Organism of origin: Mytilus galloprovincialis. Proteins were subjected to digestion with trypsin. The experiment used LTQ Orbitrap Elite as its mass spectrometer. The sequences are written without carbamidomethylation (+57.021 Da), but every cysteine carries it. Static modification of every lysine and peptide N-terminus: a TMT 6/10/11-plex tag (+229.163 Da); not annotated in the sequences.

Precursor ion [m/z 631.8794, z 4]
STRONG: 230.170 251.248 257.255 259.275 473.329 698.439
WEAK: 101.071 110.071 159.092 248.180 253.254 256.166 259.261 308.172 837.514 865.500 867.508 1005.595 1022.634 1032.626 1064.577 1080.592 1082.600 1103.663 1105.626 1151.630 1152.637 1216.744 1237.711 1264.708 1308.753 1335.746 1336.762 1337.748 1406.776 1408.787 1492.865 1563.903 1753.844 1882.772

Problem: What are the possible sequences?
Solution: KTSWAAIASQPARPQPK
Confidence: near certain, 99%

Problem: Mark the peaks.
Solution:
473.329: y2
698.439: y4
1022.634: y7
1237.711: y9
1308.753: y10
1492.865: y12
1563.903: y13
1032.626: b5
1103.663: b6
1216.744: b7
837.514: y5-NH3
1005.595: y7-NH3
256.166: internal AAI
101.071: Q immonium
159.092: W immonium
230.170: whole tag

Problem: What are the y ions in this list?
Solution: y2, y4, y7, y9, y10, y12 and y13.